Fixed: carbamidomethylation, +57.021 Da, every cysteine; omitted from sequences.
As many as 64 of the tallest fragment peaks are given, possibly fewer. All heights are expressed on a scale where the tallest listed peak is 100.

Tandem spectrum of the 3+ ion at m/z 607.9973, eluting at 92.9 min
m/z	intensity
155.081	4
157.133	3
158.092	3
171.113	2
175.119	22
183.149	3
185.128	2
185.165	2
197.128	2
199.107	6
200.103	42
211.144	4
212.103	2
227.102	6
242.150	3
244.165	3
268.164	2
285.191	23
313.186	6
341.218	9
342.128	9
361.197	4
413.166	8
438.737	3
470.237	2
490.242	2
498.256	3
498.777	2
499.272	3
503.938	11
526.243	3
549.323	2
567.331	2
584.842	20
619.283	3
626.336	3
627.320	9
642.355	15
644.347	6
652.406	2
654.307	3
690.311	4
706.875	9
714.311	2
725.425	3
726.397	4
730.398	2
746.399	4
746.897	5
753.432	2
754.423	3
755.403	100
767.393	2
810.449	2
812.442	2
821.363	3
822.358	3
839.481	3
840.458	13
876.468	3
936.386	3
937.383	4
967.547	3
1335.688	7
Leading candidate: AAGLPEDAIQLVPTRDR (confidence 0.99)
Modifications: none
Chemical formula: C78H132N24O26
Theoretical neutral mass: 1820.9745 Da
Mass error: -2.4 ppm
Intensity explained: 77%
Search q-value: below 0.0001
Protein match: Gamma-glutamyl phosphate reductase (proA, Q5LRY6)
Position in protein: 174-190
Precursor neutral mass: 1820.970 Da
Order not shown by the fragments: I9-V12, P13-D16
Identified fragments: 175.12 is y1, 644.35 is y5, 549.32 is y9 2+, 584.84 is y10 2+, 642.36 is y11 2+, 706.88 is y12 2+, 755.40 is y13 2+, 840.46 is y15 2+, 200.10 is b3, 313.19 is b4, 654.31 is b7, 158.09 is y1-NH3, 626.34 is y5-H2O, 627.32 is y5-NH3, 746.40 is y13-H2O 2+, 746.90 is y13-NH3 2+, 285.19 is a4, 157.13 is internal AI-CO, 171.11 is internal GL, 183.15 is internal LP-CO, 185.13 is internal AI, 197.13 is internal VP, 199.11 is internal PT, 211.14 is internal LP, 227.10 is internal PE, 242.15 is internal IQ, 268.16 is internal GLP, 341.22 is internal QLV, 342.13 is internal PED, 413.17 is internal PEDA, 470.24 is internal PTRD

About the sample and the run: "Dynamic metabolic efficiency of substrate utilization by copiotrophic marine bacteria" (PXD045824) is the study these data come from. Species in the dataset: Alteromonas macleodii and Ruegeria pomeroyi DSS-3. Recorded for this sample: strain: DSS-3; material: cells; medium: acetate. Cleavage enzyme: trypsin. Which instrument? Orbitrap Fusion.